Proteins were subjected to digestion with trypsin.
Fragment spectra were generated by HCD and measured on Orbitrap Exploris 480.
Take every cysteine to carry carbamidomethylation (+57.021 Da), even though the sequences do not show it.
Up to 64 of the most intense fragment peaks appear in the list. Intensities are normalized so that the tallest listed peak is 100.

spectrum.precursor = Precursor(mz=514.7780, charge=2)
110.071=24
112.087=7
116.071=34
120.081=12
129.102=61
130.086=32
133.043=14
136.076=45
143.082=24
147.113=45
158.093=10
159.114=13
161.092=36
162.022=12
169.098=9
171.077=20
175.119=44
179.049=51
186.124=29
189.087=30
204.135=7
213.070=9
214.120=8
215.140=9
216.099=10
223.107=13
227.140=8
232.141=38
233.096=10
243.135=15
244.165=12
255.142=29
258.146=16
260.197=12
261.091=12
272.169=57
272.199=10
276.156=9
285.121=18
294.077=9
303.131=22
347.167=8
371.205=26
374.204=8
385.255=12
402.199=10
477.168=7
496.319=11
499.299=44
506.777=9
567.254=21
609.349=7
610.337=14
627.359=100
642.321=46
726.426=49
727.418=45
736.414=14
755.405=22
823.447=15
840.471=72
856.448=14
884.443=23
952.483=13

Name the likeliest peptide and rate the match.
STNVQNLPR [99%]

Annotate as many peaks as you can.
112.087 -> immonium R-NH3, 158.093 -> y1-NH3, 161.092 -> a2, 171.077 -> b2-H2O, 175.119 -> y1, 189.087 -> b2, 255.142 -> y2-NH3, 272.169 -> y2, 285.121 -> b3-H2O, 303.131 -> b3, 374.204 -> a4, 385.255 -> y3, 402.199 -> b4, 499.299 -> y4, 610.337 -> y5-NH3, 627.359 -> y5, 726.426 -> y6, 823.447 -> y7-NH3, 840.471 -> y7

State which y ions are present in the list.
y1, y2, y3, y4, y5, y6 and y7.

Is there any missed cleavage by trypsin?
No, none.

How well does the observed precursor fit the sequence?
The m/z calculates to 514.7778, so the error is +0.4 ppm.